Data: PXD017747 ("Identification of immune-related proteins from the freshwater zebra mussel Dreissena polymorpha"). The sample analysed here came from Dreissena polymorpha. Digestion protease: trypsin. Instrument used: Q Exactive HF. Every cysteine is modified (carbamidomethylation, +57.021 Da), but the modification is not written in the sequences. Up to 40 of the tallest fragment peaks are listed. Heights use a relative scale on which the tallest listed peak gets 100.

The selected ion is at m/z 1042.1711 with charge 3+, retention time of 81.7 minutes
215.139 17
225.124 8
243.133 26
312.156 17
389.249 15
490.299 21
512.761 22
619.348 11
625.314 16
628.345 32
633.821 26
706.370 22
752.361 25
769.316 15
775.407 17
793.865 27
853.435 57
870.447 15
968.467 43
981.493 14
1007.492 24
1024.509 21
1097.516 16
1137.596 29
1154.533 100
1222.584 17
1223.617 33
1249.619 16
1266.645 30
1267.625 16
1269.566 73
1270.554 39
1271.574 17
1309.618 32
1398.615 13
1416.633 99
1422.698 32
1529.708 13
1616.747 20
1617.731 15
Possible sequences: {"ALSSQHQTK[Carbamyl]IEIESLFDGEDFSETLTR": 0.90}
Mods: carbamylation on K9
Molecular formula: C134H210N36O50
Monoisotopic mass: 3123.4997 Da
Share of listed intensity explained: 72%
Backbone bonds with an ion: 16 of 26
Source protein: Uncharacterized protein (DPMN_156142, A0A9D4FP92)
Organism: Dreissena polymorpha
Assigned peaks: [(389.249, "y3"), (490.299, "y4"), (619.348, "y5"), (706.370, "y6"), (853.435, "y7"), (968.467, "y8"), (1097.516, "y9"), (1154.533, "y10"), (1269.566, "y11"), (1416.633, "y12"), (1529.708, "y13"), (1616.747, "y14"), (752.361, "b7"), (1024.509, "b9"), (512.761, "b9^2"), (1137.596, "b10"), (1266.645, "b11"), (633.821, "b11^2"), (1398.615, "y12-18"), (1007.492, "b9-17"), (1249.619, "b11-17"), (625.314, "b11-17^2"), (1309.618, "b23-17^2"), (215.139, "internal-TL"), (225.124, "internal-IE-18"), (243.133, "internal-IE")]